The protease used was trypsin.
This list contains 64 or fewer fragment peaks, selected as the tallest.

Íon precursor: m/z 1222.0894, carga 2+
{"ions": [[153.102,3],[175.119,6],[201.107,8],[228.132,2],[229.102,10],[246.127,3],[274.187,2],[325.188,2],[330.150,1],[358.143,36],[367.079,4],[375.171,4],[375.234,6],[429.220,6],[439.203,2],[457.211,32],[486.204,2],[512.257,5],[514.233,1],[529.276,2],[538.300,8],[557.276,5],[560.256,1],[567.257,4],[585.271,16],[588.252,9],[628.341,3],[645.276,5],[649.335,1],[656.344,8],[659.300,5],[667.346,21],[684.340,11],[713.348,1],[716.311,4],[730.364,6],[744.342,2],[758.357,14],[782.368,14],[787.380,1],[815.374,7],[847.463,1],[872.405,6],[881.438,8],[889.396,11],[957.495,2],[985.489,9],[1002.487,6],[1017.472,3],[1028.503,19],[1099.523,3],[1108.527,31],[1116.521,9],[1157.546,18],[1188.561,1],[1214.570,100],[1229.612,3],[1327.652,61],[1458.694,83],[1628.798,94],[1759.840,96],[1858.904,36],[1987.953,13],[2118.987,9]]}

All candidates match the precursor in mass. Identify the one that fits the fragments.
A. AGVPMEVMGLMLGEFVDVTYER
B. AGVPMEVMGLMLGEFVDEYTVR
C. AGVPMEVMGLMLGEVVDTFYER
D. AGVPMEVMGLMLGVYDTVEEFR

Answer: B (AGVPMEVMGLMLGEFVDEYTVR).

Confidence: 0.99
Identified fragments: y1 at 175.12; internal PM-CO at 201.11; b3 at 228.13; internal PM at 229.10; y2 at 274.19; b4 at 325.19; internal PME at 358.14; y3 at 375.23; internal VPME at 457.21; y4 at 538.30; a6 at 557.28; b6-H2O at 567.26; b6 at 585.27; internal PMEVM at 588.25; internal PMEVMG at 645.28; y5-H2O at 649.34; a7 at 656.34; y5 at 667.35; b7 at 684.34; y6 at 782.37; a8 at 787.38; b8 at 815.37; b9 at 872.41; y7 at 881.44; a10 at 957.50; b10 at 985.49; y8 at 1028.50; y19-H2O(2+) at 1099.52; y19(2+) at 1108.53; b11 at 1116.52; y9 at 1157.55; y10 at 1214.57; b12 at 1229.61; y11 at 1327.65; y12 at 1458.69; y14 at 1628.80; y15 at 1759.84; y16 at 1858.90; y17 at 1987.95; y18 at 2118.99